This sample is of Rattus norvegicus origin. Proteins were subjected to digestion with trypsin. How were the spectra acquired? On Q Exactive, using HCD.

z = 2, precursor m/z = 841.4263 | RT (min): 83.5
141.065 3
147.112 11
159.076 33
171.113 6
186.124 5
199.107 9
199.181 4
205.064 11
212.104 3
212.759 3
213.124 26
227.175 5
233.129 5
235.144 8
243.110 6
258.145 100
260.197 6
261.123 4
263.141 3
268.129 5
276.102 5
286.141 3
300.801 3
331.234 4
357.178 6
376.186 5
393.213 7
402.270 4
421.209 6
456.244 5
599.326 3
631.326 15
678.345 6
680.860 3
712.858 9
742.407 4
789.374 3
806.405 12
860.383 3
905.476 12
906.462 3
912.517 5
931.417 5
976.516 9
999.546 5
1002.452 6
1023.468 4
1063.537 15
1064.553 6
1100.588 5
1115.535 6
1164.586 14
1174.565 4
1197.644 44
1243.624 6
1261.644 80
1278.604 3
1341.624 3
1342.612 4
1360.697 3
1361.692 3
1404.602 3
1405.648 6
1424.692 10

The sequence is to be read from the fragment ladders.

The precursor ion (m/z 841.4263, charge 2+) has a neutral mass of 1680.838 Da.

We read the y series from the C-terminus, starting from water plus a proton (19.018):
y1 147.112: +128.094 = K
y2 260.197: +113.085 = L/I
y3 331.234: +71.037 = A
y4 402.270: +71.036 = A
y6 678.345: +276.075 = a gap consistent with E + M(+15.99)
y7 806.405: +128.060 = Q
y8 905.476: +99.071 = V
y9 976.516: +71.040 = A
y10 1063.537: +87.021 = S
y11 1164.586: +101.049 = T
y12 1261.644: +97.058 = P
y13 1424.692: +163.048 = Y
What is left from the last y ion to MH+: 257.15 = a gap consistent with E + K, or R + T

b fragments, read from the N-terminus, starting with one proton (1.007):
b2 159.076: +158.069 = a gap consistent with A + S, or G + T
b3 258.145: +99.069 = V
b4 421.209: +163.064 = Y

Reading, N- to C-terminus: [gap 158.069]VYPTSAVQ[gap 276.075]AALK (unresolved stretches are given as masses). I and L are not distinguished.

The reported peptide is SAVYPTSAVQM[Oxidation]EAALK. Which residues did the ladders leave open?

SA accounts for the 158.069 gap (calc. 158.069).
M[Oxidation]E accounts for the 276.075 gap (calc. 276.078).
Calculated mass 1680.839 Da; observed 1680.838 Da.

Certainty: confident, 99%
Fragment ions: 147.112 -> y1, 260.197 -> y2, 331.234 -> y3, 402.270 -> y4, 678.345 -> y6, 806.405 -> y7, 905.476 -> y8, 976.516 -> y9, 1063.537 -> y10, 1164.586 -> y11, 1261.644 -> y12, 631.326 -> y12++, 1424.692 -> y13, 712.858 -> y13++, 159.076 -> b2, 258.145 -> b3, 421.209 -> b4, 742.407 -> y7-CH4SO, 789.374 -> y7-NH3, 912.517 -> y9-CH4SO, 999.546 -> y10-CH4SO, 1100.588 -> y11-CH4SO, 1197.644 -> y12-CH4SO, 1243.624 -> y12-H2O, 599.326 -> y12-CH4SO++, 680.860 -> y13-CH4SO++, 141.065 -> b2-H2O, 393.213 -> a4, 171.113 -> AV internal, 199.107 -> PT internal, 233.129 -> YP-CO internal, 235.144 -> VY-CO internal, 261.123 -> YP internal, 263.141 -> VY internal, 268.129 -> PTS-H2O internal, 276.102 -> QM[Oxidation] internal, 286.141 -> PTS internal, 357.178 -> PTSA internal, 456.244 -> PTSAV internal